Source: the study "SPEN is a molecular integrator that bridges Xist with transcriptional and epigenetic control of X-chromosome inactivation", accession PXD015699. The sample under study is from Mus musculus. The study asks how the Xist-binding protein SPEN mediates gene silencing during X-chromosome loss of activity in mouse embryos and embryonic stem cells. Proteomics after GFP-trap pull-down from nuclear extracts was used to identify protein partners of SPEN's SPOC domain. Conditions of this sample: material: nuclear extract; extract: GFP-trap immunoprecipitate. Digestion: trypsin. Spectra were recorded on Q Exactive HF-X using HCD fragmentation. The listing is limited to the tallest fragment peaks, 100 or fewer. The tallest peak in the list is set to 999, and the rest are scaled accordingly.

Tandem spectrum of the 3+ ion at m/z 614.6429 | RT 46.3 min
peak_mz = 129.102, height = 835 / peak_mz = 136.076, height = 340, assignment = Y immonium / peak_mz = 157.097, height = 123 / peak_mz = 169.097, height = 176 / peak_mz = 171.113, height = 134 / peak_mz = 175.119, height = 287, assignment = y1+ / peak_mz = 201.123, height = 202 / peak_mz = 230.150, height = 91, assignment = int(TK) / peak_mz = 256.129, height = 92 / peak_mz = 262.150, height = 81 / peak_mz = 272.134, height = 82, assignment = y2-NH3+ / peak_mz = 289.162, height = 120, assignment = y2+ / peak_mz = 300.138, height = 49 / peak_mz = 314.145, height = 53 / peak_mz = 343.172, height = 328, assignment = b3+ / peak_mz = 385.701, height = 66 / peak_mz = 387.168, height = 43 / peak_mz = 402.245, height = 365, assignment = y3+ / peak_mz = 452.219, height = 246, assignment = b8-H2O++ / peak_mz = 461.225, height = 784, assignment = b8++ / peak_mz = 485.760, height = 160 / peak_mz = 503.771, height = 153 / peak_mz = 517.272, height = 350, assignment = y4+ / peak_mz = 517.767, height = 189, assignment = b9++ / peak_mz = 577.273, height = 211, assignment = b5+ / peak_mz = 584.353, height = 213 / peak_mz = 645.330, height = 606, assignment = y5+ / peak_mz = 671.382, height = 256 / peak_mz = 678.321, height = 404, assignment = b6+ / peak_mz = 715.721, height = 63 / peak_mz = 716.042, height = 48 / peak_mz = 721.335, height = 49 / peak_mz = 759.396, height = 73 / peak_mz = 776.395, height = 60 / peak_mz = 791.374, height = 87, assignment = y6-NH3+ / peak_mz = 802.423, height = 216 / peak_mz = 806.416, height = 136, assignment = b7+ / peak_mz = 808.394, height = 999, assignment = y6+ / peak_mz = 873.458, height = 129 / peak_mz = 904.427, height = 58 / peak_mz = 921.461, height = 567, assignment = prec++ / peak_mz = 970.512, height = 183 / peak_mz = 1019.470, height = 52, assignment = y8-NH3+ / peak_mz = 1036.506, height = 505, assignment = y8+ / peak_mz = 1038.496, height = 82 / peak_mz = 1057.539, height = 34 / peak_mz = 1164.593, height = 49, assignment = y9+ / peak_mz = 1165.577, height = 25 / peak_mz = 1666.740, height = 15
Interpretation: RADFSTKDIYQDLNR
Estimated probability: 0.99
Monoisotopic mass: 1840.9068 Da | Precursor mass error: +0.1 ppm | Explained intensity: 65% | Protein match: DNA mismatch repair protein Msh2 (Msh2, P43247) | Position in protein: 229-243 | Precursor neutral mass: 1840.907 Da